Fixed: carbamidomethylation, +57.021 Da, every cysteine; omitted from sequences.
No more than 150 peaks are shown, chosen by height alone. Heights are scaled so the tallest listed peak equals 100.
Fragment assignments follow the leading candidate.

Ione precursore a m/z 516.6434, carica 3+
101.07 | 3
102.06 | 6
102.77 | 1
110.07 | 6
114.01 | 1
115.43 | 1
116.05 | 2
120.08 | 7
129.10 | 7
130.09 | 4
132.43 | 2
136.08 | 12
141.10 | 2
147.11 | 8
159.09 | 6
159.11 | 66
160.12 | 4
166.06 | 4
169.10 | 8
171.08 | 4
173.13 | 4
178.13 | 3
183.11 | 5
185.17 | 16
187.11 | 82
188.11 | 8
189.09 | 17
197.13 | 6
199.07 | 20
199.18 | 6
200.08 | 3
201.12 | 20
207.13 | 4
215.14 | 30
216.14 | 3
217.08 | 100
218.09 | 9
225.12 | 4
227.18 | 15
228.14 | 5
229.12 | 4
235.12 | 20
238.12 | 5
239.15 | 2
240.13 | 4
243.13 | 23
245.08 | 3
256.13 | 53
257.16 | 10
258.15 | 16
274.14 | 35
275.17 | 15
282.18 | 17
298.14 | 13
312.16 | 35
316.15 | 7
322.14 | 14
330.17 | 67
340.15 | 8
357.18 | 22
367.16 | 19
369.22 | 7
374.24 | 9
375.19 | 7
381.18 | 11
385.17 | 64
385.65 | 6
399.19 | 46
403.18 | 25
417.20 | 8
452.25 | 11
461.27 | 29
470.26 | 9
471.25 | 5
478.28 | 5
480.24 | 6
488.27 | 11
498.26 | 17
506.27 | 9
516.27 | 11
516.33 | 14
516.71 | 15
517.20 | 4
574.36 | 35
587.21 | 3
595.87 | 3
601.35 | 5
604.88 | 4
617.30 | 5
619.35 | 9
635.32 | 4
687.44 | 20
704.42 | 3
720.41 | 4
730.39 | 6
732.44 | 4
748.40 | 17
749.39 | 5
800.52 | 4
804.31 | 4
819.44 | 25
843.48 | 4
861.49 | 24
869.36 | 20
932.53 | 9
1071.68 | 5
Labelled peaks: 101.07 [Imm-Q] | 102.06 [Imm-E] | 110.07 [Imm-H] | 129.10 [y1-H2O] | 130.09 [y1-NH3] | 147.11 [y1] | 215.14 [a2] | 216.14 [a2 isotope] | 225.12 [b2-H2O] | 243.13 [b2] | 257.16 [y2-H2O] | 258.15 [y2-NH3] | 275.17 [y2] | 374.24 [y3] | 461.27 [y4] | 574.36 [y5] | 595.87 [y11-H2O^2] | 604.88 [y11^2] | 617.30 [b6-H2O] | 635.32 [b6] | 687.44 [y6] | 720.41 [a7] | 730.39 [b7-H2O] | 748.40 [b7] | 800.52 [y7] | 843.48 [b8-H2O] | 861.49 [b8] | 1071.68 [y10]
Interpretation: IEPHTGLLLLSVQK
ID confidence: 99%
Modifications: none
Calculated mass: 1546.9083 Da
Precursor mass error: +0.1 ppm
Matched intensity: 21%
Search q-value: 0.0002
Species: Homo sapiens

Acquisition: Organism of origin: Homo sapiens. Conditions of this sample: strain: HEK293T; material: cells; treatment: insulin; dose: 100 nM; time: 30 min; extract: anti-FLAG immunoprecipitation. Proteins were subjected to digestion with trypsin. Instrument for these spectra: Orbitrap Fusion Lumos. Multiply charged fragments may be listed at their singly charged m/z, since the data were charge-deconvoluted.